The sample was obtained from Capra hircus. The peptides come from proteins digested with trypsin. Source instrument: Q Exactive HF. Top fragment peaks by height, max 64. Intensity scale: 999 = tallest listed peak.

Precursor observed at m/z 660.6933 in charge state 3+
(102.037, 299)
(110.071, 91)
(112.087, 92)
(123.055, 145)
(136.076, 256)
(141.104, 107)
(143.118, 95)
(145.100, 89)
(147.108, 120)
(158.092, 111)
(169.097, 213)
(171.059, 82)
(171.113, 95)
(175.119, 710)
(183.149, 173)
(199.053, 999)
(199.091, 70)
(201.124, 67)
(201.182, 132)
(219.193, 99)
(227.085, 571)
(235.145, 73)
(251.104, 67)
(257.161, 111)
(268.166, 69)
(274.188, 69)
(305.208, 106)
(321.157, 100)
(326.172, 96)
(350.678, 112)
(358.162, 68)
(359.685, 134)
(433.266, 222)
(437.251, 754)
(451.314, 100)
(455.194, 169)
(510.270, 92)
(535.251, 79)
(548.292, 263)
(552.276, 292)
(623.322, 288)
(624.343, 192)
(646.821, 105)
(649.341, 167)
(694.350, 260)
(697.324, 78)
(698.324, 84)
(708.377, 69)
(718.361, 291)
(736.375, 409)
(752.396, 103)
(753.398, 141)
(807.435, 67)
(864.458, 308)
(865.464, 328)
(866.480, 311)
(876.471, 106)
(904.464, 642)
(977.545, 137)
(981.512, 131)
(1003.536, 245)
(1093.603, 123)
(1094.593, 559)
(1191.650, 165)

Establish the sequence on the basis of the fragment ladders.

For precursor m/z 660.6933 and charge 3+: neutral mass 1979.058 Da.

y ladder as read from the C-terminus, with water plus a proton (19.018) as the base:
y1 175.119: +156.101 = R
y2 274.188: +99.069 = V
y3 437.251: +163.063 = Y
y4 552.276: +115.025 = a mass that would fit D
y5 623.322: +71.046 = A
y6 694.350: +71.028 = A
y7 807.435: +113.085 = L/I
y8 864.458: +57.023 = G
y9 977.545: +113.087 = L/I
Step from the final y ion to the whole peptide (MH+): 1002.52 = an unread stretch

Here is the b series, read from the N-terminus and starting from a proton (1.007):
b1 433.266: +432.259 = Q with the terminal +304.21
b2 548.292: +115.026 = D
b3 649.341: +101.049 = T
b4 736.375: +87.034 = S
b6 904.464: +168.089 = a gap consistent with A + P
b7 1003.536: +99.072 = V

These steps get as far as [+304.2054]-QDTS[168.089 Da]VLGLAA[115.025 Da]YVR, leaving the gaps open. Read L as L or I.

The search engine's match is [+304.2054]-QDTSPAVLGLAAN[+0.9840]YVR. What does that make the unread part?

168.089 Da is PA, whose residues add up to 168.090.
115.025 Da is N[+0.9840], whose residues add up to 115.027.
The whole peptide comes to 1979.063 Da, against 1979.058 measured.

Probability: 99%
Interpreted peaks: 112.087 R-NH3 immonium; 136.076 Y immonium; 143.118 int AV-CO; 158.092 y1-NH3; 169.097 int PA; 171.113 int AV; 175.119 y1; 257.161 y2-NH3; 268.166 int PAV; 274.188 y2; 433.266 b1; 437.251 y3; 535.251 y4-NH3; 548.292 b2; 552.276 y4; 623.322 y5; 649.341 b3; 694.350 y6; 708.377 y14-NH3++; 718.361 b4-H2O; 736.375 b4; 807.435 y7; 864.458 y8; 865.464 y8 iso1; 876.471 a6; 904.464 b6; 977.545 y9; 1003.536 b7